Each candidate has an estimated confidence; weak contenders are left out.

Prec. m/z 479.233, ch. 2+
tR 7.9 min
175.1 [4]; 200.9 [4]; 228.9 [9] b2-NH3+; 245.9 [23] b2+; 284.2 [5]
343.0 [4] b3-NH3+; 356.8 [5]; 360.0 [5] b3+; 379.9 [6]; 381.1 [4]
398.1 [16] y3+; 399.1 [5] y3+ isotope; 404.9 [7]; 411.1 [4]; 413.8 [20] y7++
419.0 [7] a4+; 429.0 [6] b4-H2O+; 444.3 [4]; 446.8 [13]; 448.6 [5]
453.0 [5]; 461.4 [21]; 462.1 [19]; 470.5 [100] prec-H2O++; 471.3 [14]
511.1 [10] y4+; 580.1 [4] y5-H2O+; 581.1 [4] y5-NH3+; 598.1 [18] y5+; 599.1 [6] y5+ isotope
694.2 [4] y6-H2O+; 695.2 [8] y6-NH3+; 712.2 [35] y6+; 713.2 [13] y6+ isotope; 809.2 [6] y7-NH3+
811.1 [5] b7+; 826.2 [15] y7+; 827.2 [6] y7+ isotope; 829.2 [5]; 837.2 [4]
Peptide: MNNSINHK (prob. 0.99)
Calculated mass: 956.4498 Da; Explained intensity: 72%; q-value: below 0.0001; Source protein: Adenine deaminase (ade, Q7A9L5); Organism: Escherichia coli; Neutral mass: 956.451 Da

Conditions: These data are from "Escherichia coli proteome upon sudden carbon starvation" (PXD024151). The sample comes from Escherichia coli. Experimental condition: material: cells. Peptides were generated by digestion with trypsin. Run on LTQ Orbitrap Elite, fragmented with CID. Fragment tolerance: 0.5 m/z.